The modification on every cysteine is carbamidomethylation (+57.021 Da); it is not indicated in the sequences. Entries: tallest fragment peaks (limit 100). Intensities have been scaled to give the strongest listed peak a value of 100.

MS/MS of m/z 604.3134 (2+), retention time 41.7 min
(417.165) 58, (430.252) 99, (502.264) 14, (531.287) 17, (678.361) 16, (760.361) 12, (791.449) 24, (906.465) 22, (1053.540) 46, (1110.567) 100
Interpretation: PGFDIFTPWK (99%)
Mods: none; Molecular formula: C61H82N12O14; Monoisotopic mass: 1206.6073 Da; Matched intensity: 82%; Species: Arabidopsis thaliana
Peak identities: 1110.567 (y9), 430.252 (y3), 1053.540 (y8), 791.449 (y6), 906.465 (y7), 531.287 (y4), 678.361 (y5), 760.361 (b7-H2O)

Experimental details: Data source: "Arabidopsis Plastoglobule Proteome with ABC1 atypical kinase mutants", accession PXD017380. This sample is of Arabidopsis thaliana origin. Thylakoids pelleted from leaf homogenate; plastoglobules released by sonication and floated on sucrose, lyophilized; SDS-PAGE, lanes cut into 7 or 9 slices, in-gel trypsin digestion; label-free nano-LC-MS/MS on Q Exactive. Recorded for this sample: strain: Col-0; time: 2.5 weeks growth; medium: soil, 16 hour photoperiod. enzyme=trypsin. MS used: Q Exactive.